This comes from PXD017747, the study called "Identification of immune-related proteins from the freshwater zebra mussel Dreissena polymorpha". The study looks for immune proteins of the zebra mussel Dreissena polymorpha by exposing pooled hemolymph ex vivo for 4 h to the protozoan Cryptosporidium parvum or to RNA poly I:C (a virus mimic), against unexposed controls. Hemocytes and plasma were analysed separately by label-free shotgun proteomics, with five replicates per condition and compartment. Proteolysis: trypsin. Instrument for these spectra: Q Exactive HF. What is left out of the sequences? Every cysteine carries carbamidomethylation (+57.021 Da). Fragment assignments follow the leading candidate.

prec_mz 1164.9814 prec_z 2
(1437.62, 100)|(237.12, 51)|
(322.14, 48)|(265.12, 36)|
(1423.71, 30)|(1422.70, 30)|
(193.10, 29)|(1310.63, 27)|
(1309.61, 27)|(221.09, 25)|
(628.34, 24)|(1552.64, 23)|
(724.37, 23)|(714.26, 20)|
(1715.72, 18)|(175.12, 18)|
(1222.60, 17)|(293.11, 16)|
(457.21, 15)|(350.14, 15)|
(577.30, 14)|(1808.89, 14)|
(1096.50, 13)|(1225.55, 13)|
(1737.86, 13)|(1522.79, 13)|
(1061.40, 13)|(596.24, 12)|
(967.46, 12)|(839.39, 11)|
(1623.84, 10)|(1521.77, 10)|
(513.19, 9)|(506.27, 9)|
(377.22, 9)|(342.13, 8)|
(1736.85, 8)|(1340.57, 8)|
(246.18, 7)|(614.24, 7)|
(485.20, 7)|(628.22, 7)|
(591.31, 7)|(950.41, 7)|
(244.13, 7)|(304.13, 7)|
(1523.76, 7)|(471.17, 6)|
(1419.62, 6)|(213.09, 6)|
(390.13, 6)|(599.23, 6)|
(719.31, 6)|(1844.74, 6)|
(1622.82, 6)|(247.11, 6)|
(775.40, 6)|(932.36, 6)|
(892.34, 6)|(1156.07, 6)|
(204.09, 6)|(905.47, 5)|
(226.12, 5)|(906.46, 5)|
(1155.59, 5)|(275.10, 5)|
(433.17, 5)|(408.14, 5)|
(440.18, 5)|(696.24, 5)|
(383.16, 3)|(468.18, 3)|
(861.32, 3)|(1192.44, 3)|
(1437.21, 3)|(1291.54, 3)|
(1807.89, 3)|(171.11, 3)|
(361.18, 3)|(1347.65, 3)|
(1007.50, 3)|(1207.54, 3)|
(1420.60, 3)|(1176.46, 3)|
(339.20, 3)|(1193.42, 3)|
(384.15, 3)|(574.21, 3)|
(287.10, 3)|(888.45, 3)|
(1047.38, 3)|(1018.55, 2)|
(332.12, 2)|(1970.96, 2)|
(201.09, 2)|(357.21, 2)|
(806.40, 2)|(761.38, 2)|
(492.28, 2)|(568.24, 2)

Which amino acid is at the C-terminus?
Lysine, i.e. K.

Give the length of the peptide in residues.
19 residues.

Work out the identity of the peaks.
internal-YG-CO = 193.10, internal-AE = 201.09, internal-DP = 213.09, internal-YG = 221.09, a2 = 237.12, y2 = 246.18, b2-H2O = 247.11, b2 = 265.12, internal-YE-H2O = 275.10, internal-YE = 293.11, b3-H2O = 304.13, b3 = 322.14, internal-AEM = 332.12, internal-PDE = 342.13, internal-GYE = 350.14, y3 = 377.22, internal-YGY = 384.15, internal-EYD-H2O = 390.13, internal-EYD = 408.14, a4 = 457.21, b4 = 485.20, y4 = 506.27, internal-YGYE = 513.19, y5 = 577.30, b5-H2O = 596.24, internal-PDEEQ = 599.23, b5 = 614.24, internal-PDEEQD = 714.26, y12^2 = 719.31, y6 = 724.37, y7 = 839.39, b7 = 892.34, y8-NH3 = 950.41, y8 = 967.46, y9 = 1096.50, y10-H2O = 1207.54, y10 = 1225.55, y11 = 1340.57, y12-H2O = 1419.62, y12-NH3 = 1420.60, y12 = 1437.62, y13 = 1552.64, y14 = 1715.72, y15 = 1844.74

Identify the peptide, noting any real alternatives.
1. TYGYEYDPDEEQDFAEMVK (99%)
Probable co-eluting peptide: KDLYANTVLSGGTTMFPGIADR (2+), giving y1 = 175.12, b2 = 244.13, b3 = 357.21, y3 = 361.18, b5 = 591.31, y6 = 628.34, b7 = 806.40, b8 = 905.47, y9 = 1007.50, b9 = 1018.55, y13 = 1309.61, y14 = 1422.70, y15 = 1521.77, y16 = 1622.82, y18 = 1807.89, y19 = 1970.96